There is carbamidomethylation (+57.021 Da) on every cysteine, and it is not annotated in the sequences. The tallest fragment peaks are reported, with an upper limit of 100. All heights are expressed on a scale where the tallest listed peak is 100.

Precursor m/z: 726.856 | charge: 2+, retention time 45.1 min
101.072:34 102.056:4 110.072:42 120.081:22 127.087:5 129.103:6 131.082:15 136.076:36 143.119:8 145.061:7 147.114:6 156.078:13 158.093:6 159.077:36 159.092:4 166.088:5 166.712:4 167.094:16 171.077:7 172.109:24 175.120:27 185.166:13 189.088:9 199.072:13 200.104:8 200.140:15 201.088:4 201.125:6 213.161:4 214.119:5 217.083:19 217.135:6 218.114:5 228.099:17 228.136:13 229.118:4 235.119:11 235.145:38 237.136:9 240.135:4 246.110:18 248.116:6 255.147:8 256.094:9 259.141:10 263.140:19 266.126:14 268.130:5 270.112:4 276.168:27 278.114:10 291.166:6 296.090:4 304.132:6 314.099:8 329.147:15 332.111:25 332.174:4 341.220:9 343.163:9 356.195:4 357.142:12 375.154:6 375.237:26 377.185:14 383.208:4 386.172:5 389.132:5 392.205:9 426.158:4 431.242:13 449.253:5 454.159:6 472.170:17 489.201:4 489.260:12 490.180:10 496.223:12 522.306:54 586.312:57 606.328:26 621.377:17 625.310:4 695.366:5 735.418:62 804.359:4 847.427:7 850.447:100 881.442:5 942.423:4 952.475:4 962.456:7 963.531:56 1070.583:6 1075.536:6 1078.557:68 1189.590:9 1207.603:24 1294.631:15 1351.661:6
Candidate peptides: {"TGSEDLDNVFVTR": 0.99}
Mods: none
Chemical formula: C61H97N17O24
Neutral mass: 1451.697 Da
Residues whose order the peaks leave open: none
Fragment annotation: Imm-E (102.056) | Imm-F (120.081) | a2 (131.082) | internal-GS (145.061) | y1-NH3 (158.093) | b2 (159.077) | y1 (175.120) | internal-SE-CO (189.088) | internal-SE-H2O (199.072) | internal-VT (201.125) | internal-NV (214.119) | internal-SE (217.083) | a3 (218.114) | b3-H2O (228.099) | internal-DL (229.118) | b3 (246.110) | y2-NH3 (259.141) | y2 (276.168) | internal-SED-H2O (314.099) | internal-DNV (329.147) | internal-SED (332.111) | internal-LDN (343.163) | b4-H2O (357.142) | b4 (375.154) | y3 (375.237) | internal-GSED (389.132) | b5-H2O (472.170) | b5 (490.180) | y4 (522.306) | y5 (621.377) | y6 (735.418) | y7 (850.447) | y8 (963.531) | y9 (1078.557) | y10-H2O (1189.590) | y10 (1207.603) | y11 (1294.631) | y12 (1351.661)

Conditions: Species of origin: Homo sapiens. Sample conditions: clinical group: histologically normal; time: adult; material: heart; extract: basic reversed-phase peptide fractionation; method: basic reversed-phase fractionation, LTQ Orbitrap Velos; fraction: 21. Dissociation method: HCD.